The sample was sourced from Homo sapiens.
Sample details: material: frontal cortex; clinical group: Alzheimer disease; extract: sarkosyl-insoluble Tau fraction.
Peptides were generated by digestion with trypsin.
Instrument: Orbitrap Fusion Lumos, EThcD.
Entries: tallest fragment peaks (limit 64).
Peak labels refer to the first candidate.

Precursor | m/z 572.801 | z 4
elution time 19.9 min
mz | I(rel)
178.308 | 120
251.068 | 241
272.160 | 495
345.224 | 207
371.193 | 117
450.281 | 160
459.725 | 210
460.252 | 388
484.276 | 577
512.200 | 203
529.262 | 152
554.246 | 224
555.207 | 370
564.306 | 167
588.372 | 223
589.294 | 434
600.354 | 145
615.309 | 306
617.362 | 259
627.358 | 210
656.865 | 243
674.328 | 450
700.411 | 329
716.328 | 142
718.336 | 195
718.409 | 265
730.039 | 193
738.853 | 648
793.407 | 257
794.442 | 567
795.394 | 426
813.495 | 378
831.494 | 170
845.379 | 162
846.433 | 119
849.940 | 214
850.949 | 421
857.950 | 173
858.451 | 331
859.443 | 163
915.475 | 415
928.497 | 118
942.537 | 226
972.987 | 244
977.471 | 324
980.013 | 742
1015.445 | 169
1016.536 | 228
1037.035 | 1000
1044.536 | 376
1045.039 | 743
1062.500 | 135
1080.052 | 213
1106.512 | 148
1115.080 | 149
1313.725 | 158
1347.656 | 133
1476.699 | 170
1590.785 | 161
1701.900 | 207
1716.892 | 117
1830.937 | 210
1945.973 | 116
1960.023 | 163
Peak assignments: c_3 at 345.224, int. EIQ at 371.193, c_4 at 460.252, int. IQEI at 484.276, y_5 at 588.372, c_5 at 589.294, y_10^2 at 600.354, z_11^2 at 656.865, c_11^2 at 674.328, z_6 at 700.411, c_6 at 718.336, c_12^2 at 738.853, y_13^2 at 794.442, c_13^2 at 795.394, z_7 at 813.495, c_7 at 846.433, z_14^2 at 850.949, z_15^2 at 915.475, z_8 at 942.537, z_16^2 at 972.987, c_8 at 977.471, c_16^2 at 980.013, z_17^2 at 1037.035, c_17^2 at 1044.536, y_17^2 at 1045.039, c_18^2 at 1080.052, c_9 at 1106.512, z_11+H at 1313.725, c_11 at 1347.656, c_12 at 1476.699, z_14+H at 1701.900, c_15 at 1830.937, z_16+H at 1945.973
Peptide: AQKDEEKMEIQEIQLKEAK (0.99)
Modified residues: none
Theoretical neutral mass: 2287.1730 Da
Explained intensity: 64%
Bonds covered: 16 of 18
Organism: Homo sapiens
Precursor neutral mass: 2287.175 Da